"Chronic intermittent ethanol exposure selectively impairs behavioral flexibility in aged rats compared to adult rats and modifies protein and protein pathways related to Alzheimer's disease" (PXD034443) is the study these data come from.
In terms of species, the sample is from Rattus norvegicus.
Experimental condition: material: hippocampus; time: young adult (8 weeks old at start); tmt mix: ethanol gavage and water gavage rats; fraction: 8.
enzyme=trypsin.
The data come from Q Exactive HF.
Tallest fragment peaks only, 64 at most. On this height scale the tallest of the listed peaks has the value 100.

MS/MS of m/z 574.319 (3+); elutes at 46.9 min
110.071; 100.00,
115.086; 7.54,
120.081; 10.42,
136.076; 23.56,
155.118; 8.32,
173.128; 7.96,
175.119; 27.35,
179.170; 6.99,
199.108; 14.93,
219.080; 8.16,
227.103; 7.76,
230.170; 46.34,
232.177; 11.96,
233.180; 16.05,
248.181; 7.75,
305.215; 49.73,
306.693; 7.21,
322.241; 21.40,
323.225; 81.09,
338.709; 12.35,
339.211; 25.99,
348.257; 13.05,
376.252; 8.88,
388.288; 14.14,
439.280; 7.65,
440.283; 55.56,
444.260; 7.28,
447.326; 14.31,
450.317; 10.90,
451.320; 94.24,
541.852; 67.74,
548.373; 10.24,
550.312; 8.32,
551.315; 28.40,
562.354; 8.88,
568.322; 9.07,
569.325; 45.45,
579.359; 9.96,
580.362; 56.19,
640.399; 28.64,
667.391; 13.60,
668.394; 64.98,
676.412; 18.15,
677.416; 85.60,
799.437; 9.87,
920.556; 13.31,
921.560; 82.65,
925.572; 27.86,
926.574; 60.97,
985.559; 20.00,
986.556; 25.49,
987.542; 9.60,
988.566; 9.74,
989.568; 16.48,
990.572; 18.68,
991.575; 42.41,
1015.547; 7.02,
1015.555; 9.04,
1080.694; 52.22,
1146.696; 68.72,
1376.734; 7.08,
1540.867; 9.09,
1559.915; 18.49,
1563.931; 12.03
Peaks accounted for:
451.320 → y1
580.362 → y2
677.416 → y3
339.211 → y3²⁺
569.325 → b2
668.394 → b3
799.437 → b4
562.354 → y2-H2O
551.315 → b2-H2O
440.283 → a1
640.399 → a3
136.076 → immonium Y
305.215 → intact tag
Putative peptide: [+304.2071]-YTVMSGTPEK[+304.2071]
Reliability: high
Modified residues: a TMTpro tag on the N-terminus and a TMTpro tag on K10
Calculated monoisotopic mass: 1719.9363 Da
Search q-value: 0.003
Measured neutral mass: 1719.935 Da